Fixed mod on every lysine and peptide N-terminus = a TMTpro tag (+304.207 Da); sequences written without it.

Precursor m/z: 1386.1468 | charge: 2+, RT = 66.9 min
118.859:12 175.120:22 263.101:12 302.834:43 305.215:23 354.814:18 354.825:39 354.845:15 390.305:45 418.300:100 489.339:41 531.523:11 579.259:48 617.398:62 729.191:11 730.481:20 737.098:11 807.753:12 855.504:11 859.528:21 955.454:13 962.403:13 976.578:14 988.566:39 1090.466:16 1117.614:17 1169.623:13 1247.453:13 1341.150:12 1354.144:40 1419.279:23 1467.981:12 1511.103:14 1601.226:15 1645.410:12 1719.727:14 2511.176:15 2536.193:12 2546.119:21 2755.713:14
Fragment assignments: y1 = 175.120, tag ion = 305.215, a1 = 390.305, b1 = 418.300, b2 = 489.339, y5 = 579.259, b3 = 617.398, b4 = 730.481, b5 = 859.528, y9-CH4SO = 962.403, b6 = 988.566, y10-CH4SO = 1090.466, b7 = 1117.614, parent-CH4SO++ = 1354.144, y15-CH4SO = 1719.727
Suggested sequence: IAQLEEELEEEQGNM(ox)EAMSDR (confidence 0.85); alternatively IAQLEEELEEEQGNMEAM(ox)SDR (confidence 0.05)
Too few site-determining ions to place the modification firmly.
Monoisotopic mass: 2770.2598 Da
Backbone bonds with an ion: 9 of 20
Protein match: Myosin-11 (Myh11, O08638)
Location: 1738-1758
Observed mass: 2770.279 Da
Order not fixed by the main ion series: L8-E16, A17-D20

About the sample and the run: Organism: Mus musculus. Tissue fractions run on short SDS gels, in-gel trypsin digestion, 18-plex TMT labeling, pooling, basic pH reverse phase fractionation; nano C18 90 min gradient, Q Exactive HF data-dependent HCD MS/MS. Sample details: run type: fraction series; material: white adipose tissue; fraction: basic pH reverse phase fraction 12. enzyme=trypsin. Mass spectrometer: Q Exactive HF. Fragmentation method: HCD.